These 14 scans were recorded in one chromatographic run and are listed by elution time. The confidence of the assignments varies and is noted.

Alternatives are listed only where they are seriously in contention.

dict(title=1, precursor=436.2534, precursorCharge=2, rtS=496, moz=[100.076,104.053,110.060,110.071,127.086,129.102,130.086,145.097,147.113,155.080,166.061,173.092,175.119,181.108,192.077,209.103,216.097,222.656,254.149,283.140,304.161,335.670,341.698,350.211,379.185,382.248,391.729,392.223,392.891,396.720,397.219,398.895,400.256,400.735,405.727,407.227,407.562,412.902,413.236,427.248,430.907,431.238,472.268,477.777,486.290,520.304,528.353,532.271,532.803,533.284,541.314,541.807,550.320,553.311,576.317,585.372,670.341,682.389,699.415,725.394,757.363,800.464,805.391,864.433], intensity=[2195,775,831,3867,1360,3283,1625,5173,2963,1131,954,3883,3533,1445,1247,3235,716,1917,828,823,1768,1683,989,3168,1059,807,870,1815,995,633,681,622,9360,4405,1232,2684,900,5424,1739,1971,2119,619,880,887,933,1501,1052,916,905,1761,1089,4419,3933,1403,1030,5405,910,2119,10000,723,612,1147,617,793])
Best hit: unidentified

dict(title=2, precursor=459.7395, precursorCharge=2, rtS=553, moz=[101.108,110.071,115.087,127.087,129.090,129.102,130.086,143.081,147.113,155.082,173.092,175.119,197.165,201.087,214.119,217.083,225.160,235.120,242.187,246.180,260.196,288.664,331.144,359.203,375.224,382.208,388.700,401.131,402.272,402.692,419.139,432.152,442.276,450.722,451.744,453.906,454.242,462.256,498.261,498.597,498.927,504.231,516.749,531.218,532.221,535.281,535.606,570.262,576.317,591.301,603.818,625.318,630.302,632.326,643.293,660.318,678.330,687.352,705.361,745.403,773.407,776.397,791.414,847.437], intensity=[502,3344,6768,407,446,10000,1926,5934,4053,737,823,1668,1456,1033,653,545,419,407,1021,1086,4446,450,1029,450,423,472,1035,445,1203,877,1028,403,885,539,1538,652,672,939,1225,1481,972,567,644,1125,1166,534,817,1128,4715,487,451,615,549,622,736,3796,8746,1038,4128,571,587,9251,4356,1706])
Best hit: unassigned
Some peaks fit a peptide that may have been co-isolated: KISESDLK [z=2] - y1 = 147.11 | b2 = 242.19 | y2 = 260.20 | y3 = 375.22 | y4 = 462.26 | y5 = 591.30 | b6 = 660.32 | y6 = 678.33 | b7 = 773.41 | y7 = 791.41

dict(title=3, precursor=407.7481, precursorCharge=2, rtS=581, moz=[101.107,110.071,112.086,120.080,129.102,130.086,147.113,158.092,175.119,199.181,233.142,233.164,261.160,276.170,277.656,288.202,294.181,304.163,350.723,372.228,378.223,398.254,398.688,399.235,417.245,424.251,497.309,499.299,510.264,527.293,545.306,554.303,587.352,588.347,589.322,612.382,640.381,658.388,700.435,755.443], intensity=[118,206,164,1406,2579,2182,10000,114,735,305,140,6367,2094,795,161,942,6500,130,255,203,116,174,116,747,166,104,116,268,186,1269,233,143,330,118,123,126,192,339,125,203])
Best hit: RLGAEIR (prob. 0.90)
Formula: C34H63N13O10; Backbone bonds with an ion: 5 of 6; Order taken from the database: G3-A4
Assigned peaks: y1 +R = 175.12 | y2 +I = 288.20 | y3 +E = 417.25 | y5 +GA = 545.31 | y6 +L = 658.39 | b4 = 398.25 | b5 +E = 527.29 | b6 +I = 640.38 | y1-NH3 = 158.09 | b5-NH3 = 510.26 | a5 = 499.30 | a6 = 612.38 | p-NH3++ = 399.24 | Imm-R-NH3 = 112.09

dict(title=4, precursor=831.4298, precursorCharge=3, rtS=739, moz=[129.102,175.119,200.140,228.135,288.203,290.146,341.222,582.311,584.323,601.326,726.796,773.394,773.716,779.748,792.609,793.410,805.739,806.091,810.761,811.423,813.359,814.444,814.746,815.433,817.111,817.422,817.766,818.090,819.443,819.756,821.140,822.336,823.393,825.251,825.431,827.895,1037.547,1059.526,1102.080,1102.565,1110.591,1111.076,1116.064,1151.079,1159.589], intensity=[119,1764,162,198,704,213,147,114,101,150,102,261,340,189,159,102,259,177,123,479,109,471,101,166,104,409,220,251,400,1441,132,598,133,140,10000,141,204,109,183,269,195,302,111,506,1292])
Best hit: NLLVSGANERQEQPRQPREDR (prob. 0.75)
Assigned peaks: y1 +R = 175.12 | y2 +D = 290.15 | b2 +NL = 228.14 | b3 +L = 341.22 | b18++ = 1037.55 | b19++ +E = 1102.08 | b20++ +D = 1159.59 | y9-H2O++ = 582.31 | b20-NH3++ = 1151.08 | a2 = 200.14 | p-H2O+++ = 825.43

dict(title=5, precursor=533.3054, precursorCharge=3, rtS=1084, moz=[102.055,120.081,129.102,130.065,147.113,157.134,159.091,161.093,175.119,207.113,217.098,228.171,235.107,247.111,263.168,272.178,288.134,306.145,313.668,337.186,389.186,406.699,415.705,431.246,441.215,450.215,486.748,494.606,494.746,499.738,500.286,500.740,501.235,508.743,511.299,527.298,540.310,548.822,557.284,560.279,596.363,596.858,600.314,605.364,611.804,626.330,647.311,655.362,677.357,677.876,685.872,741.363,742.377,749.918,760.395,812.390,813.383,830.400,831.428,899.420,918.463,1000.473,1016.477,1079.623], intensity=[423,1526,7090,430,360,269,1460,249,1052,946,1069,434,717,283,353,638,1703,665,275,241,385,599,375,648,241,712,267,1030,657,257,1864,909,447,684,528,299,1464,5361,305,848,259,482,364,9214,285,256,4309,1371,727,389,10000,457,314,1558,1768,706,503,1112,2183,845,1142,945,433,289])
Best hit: not identified
Some peaks fit a peptide that may have been co-isolated: KRGEETEWITSADDHNIK [z=4] - y1 = 147.11 | y4 = 511.30 | b5 = 600.31 | y5 = 626.33 | y7 = 812.39 | b7 = 830.40 | y8 = 899.42 | y9 = 1000.47 | b8 = 1016.48

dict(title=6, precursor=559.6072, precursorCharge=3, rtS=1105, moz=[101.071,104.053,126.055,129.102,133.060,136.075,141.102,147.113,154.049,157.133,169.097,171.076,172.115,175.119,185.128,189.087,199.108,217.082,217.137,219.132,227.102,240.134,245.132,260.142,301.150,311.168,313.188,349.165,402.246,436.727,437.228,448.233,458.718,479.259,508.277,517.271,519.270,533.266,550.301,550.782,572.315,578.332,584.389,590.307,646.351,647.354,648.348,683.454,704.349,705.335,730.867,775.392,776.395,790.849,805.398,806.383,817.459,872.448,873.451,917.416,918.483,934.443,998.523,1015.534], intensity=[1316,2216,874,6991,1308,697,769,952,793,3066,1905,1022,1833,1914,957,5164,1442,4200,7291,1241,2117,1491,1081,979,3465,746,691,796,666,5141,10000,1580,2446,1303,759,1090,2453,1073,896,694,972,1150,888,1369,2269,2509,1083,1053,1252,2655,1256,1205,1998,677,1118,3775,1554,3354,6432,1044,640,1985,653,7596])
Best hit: unknown
Some peaks fit a peptide that may have been co-isolated: AIQTGMDNLR [z=2] - y1 = 175.12 | b2 = 185.13 | b3 = 313.19 | y3 = 402.25 | y4 = 517.27 | y6 = 705.34 | y7 = 806.38 | y8 = 934.44

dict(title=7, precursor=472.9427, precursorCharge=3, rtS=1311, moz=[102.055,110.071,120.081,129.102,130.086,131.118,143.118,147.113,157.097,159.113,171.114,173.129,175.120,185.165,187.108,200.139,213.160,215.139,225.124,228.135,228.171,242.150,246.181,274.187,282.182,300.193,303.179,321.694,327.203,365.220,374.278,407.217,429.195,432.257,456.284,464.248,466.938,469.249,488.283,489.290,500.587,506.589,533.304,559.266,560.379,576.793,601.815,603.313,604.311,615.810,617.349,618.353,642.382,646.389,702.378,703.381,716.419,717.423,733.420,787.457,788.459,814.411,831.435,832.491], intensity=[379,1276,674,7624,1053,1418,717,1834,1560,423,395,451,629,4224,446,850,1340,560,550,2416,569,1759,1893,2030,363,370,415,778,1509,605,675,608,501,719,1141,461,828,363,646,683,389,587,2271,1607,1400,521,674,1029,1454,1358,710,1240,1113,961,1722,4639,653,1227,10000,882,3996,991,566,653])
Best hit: ELKEKFPDAVLK (prob. 0.35)
Assigned peaks: y1 +K = 147.11 | y6 = 642.38 | y6++ = 321.69 | y1-H2O = 129.10 | y1-NH3 = 130.09 | b2-H2O = 225.12 | a1 = 102.06 | a2 = 215.14 | p-H2O+++ = 466.94 | Imm-F = 120.08
Another precursor seems to contribute: GVAVEEIVK [z=2] - b2 = 157.10 | b3 = 228.14 | y2 = 246.18 | b4 = 327.20 | y5 = 617.35 | y6 = 716.42 | y7 = 787.46

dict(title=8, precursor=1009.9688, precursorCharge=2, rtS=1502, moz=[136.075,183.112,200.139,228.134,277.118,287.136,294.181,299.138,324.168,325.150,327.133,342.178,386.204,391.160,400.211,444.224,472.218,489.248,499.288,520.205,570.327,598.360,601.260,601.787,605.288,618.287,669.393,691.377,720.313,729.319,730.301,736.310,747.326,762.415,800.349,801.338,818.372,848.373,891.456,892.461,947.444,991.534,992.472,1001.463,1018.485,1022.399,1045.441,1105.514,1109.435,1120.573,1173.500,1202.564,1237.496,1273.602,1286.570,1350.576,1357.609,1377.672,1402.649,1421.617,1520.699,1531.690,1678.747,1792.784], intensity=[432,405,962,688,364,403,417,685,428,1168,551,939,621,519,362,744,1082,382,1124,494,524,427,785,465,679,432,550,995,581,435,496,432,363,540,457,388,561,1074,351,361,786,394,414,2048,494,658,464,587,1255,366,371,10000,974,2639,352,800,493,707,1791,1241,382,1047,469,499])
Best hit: unknown

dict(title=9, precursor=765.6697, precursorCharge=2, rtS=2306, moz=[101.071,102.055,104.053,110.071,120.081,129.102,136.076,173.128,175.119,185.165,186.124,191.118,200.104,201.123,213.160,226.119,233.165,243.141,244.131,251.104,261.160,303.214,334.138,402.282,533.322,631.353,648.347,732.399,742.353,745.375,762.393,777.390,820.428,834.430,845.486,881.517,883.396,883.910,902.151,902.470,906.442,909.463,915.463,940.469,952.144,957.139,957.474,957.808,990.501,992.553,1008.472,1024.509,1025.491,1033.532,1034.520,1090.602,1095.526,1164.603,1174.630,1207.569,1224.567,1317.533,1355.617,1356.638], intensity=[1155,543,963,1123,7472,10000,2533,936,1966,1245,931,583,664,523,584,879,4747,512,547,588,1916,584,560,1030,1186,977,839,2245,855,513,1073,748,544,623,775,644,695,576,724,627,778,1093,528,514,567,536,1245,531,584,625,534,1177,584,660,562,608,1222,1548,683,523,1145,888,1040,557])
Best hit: unassigned

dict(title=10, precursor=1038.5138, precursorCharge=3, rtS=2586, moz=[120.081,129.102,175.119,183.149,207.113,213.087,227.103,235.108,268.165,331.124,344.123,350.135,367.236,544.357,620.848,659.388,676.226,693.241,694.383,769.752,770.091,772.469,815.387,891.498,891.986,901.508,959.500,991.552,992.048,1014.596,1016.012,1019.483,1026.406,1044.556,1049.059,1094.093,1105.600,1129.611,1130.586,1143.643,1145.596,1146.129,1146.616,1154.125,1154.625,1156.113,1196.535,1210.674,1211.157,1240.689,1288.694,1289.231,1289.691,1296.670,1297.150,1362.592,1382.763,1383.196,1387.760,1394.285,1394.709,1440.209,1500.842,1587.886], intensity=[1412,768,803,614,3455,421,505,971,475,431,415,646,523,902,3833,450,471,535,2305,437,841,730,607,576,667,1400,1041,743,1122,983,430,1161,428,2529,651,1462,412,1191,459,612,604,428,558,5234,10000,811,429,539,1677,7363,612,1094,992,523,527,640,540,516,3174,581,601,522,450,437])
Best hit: none found

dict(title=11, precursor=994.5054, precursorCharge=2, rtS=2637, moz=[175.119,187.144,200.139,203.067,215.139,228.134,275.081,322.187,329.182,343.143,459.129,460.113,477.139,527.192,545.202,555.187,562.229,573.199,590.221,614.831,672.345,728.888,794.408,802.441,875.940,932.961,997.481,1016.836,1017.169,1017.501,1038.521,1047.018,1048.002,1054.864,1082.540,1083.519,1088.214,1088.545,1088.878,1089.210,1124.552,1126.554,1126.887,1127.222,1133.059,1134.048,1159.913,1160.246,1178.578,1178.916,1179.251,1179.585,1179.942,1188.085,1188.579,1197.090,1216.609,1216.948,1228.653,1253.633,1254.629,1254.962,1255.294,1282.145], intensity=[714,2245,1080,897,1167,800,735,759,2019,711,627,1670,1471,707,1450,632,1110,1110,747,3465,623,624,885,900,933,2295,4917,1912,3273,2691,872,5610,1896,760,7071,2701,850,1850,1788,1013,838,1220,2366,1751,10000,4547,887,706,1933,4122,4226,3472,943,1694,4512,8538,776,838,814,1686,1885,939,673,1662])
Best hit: no confident match

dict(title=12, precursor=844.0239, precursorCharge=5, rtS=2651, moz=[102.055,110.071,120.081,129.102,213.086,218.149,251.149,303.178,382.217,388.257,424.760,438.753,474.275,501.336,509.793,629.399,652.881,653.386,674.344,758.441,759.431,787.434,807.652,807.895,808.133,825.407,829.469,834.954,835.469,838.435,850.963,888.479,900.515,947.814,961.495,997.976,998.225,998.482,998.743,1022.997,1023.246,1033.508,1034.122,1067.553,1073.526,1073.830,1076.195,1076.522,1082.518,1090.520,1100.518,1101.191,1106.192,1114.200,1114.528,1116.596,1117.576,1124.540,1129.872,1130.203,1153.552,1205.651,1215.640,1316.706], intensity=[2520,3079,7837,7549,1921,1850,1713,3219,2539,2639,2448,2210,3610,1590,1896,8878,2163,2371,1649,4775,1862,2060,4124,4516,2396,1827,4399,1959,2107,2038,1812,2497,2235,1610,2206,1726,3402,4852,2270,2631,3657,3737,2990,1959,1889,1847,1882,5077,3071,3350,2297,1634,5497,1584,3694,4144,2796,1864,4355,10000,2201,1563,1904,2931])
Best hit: not identified

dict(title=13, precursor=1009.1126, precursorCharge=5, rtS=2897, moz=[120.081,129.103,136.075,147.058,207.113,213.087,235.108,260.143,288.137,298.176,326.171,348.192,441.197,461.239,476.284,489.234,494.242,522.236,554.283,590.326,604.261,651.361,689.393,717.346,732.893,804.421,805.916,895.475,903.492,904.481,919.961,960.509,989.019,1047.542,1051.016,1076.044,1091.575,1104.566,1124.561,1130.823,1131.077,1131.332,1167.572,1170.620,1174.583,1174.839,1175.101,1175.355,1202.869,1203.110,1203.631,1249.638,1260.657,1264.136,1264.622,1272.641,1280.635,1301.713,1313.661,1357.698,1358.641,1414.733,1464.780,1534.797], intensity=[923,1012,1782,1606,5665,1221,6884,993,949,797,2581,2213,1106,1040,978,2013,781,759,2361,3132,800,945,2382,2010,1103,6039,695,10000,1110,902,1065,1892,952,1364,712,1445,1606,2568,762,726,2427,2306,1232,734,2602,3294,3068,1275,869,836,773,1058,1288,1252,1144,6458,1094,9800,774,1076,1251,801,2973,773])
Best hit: no confident match
Some peaks fit a peptide that may have been co-isolated: DIPDIYPIGSEIMVQVTK [z=2] - b3 = 326.17 | b4 = 441.20 | b5 = 554.28 | b6 = 717.35 | y10 = 1091.58 | y12 = 1301.71 | b12 = 1313.66 | y13 = 1464.78

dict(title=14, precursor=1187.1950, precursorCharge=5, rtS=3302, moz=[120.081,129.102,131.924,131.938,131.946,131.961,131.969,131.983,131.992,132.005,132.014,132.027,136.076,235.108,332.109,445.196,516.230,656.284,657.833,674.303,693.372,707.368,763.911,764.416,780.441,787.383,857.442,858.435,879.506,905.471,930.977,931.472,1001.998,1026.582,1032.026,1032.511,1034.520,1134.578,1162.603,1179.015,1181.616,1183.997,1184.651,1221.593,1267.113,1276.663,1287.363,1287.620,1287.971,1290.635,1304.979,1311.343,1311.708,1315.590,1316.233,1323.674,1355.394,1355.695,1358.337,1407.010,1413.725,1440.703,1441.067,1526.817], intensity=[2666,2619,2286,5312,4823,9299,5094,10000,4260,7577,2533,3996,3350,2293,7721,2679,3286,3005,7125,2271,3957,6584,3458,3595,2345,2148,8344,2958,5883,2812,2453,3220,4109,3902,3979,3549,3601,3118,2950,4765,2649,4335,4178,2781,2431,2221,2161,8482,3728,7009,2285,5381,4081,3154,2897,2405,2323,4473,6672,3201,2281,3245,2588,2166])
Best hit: unidentified

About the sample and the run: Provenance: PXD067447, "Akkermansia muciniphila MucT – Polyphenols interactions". Material from Akkermansia muciniphila ATCC BAA-835 was analysed. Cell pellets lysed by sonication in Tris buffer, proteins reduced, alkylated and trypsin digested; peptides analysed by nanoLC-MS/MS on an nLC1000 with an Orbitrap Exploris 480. Conditions of this sample: strain: MucT (ATCC BAA-835); material: cells; medium: basal medium; treatment: vehicle control; time: 12 h. The sample was digested using trypsin. Tandem mass spectra were obtained on Orbitrap Exploris 480 by means of HCD fragmentation.